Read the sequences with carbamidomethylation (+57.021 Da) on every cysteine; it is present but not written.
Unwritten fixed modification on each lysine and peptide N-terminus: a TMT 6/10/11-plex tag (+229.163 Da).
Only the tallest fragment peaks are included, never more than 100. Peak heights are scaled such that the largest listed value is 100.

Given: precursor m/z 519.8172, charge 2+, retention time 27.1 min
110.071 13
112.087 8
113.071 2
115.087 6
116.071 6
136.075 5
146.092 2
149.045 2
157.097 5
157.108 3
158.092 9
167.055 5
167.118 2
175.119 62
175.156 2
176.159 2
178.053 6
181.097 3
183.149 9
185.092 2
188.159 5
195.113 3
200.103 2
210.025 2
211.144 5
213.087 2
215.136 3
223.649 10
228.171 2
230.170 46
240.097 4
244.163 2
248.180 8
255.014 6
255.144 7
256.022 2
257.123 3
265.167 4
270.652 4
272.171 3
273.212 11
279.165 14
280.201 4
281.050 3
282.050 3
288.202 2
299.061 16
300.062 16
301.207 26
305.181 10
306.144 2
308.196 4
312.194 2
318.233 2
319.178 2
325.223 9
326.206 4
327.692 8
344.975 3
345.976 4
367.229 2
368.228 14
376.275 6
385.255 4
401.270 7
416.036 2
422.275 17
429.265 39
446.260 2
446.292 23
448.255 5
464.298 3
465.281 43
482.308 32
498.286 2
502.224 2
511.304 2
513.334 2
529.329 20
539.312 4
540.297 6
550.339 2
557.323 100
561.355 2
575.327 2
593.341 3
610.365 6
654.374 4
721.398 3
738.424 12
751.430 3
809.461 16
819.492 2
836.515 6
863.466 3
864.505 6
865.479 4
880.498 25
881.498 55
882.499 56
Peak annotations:
175.119 → y1 +R
288.202 → y2 +I
385.255 → y3 +P
482.308 → y4 +P
610.365 → y5 +Q
738.424 → y6 +Q
301.207 → b1 +A
429.265 → b2 +Q
557.323 → b3 +Q
654.374 → b4 +P
751.430 → b5 +P
864.505 → b6 +I
157.108 → y1-H2O
158.092 → y1-NH3
368.228 → y3-NH3
464.298 → y4-H2O
465.281 → y4-NH3
593.341 → y5-NH3
721.398 → y6-NH3
539.312 → b3-H2O
540.297 → b3-NH3
273.212 → a1
401.270 → a2
529.329 → a3
836.515 → a6
511.304 → p-NH3++
167.118 → internal-PP-CO
183.149 → internal-PI-CO
195.113 → internal-PP
211.144 → internal-PI
257.123 → internal-QQ
308.196 → internal-PPI
112.087 → R-NH3 immonium
230.170 → cleaved tag
Candidates, best first: {"AQQPPIR": "secure"}
PTMs: only the fixed ones; Chemical formula: C43[13C]4H80N13[15N]O12; Calculated mass: 1037.6185 Da; Precursor mass error: +1.3 ppm; Cleavages seen: 6 of 6; Order taken from the database: none

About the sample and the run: Cleaved with trypsin.